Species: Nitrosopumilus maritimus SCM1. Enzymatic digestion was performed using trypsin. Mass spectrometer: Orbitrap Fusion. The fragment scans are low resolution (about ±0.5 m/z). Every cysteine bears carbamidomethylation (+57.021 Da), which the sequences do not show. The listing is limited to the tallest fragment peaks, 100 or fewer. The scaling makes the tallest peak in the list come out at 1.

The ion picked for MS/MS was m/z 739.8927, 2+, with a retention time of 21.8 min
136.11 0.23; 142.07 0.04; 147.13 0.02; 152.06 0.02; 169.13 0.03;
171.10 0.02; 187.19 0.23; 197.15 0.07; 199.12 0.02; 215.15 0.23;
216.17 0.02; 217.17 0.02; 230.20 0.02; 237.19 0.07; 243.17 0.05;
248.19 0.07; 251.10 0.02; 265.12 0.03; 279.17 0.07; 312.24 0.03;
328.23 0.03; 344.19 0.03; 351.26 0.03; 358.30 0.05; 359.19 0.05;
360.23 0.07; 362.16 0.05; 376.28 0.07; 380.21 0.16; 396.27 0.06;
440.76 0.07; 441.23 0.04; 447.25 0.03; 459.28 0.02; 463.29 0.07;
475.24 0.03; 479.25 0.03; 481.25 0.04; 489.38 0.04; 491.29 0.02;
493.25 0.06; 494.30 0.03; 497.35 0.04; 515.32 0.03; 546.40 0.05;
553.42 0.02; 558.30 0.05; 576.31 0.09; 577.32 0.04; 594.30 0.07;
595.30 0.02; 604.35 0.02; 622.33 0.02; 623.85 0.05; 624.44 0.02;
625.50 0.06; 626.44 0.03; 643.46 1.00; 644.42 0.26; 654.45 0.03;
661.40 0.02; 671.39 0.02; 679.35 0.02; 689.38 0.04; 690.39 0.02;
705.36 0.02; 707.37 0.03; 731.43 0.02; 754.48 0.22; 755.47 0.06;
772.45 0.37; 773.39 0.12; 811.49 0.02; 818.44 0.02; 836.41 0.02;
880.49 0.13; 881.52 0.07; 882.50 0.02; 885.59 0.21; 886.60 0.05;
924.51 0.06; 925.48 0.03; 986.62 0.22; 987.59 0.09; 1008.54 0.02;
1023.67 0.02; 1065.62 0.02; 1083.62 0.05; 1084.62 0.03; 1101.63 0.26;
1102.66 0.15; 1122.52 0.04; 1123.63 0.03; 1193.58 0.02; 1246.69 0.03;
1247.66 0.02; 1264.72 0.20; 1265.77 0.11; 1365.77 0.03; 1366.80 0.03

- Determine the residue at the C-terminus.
  Lysine, written K.

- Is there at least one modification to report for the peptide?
  Nope.

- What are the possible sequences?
    LTYDTIEPGIQTK, 99%

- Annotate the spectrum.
  Imm-Y = 136.11; y1 = 147.13; a2 = 187.19; b2-H2O = 197.15; b2 = 215.15; y2-H2O = 230.20; y2 = 248.19; y3-H2O = 358.30; b3-H2O = 360.23; y3 = 376.28; b4-H2O = 475.24; y4 = 489.38; b4 = 493.25; y5 = 546.40; b5-H2O = 576.31; b5 = 594.30; b5 isotope = 595.30; y6-H2O = 625.50; y6 = 643.46; y6 isotope = 644.42; b6-H2O = 689.38; b6-H2O isotope = 690.39; b6 = 707.37; y7-H2O = 754.48; y7 = 772.45; y7 isotope = 773.39; b7-H2O = 818.44; b7 = 836.41; y8 = 885.59; y8 isotope = 886.60; y9 = 986.62; y9 isotope = 987.59; y10-H2O = 1083.62; y10 = 1101.63; y10 isotope = 1102.66; y11-H2O = 1246.69; y11 = 1264.72; y11 isotope = 1265.77; y12 = 1365.77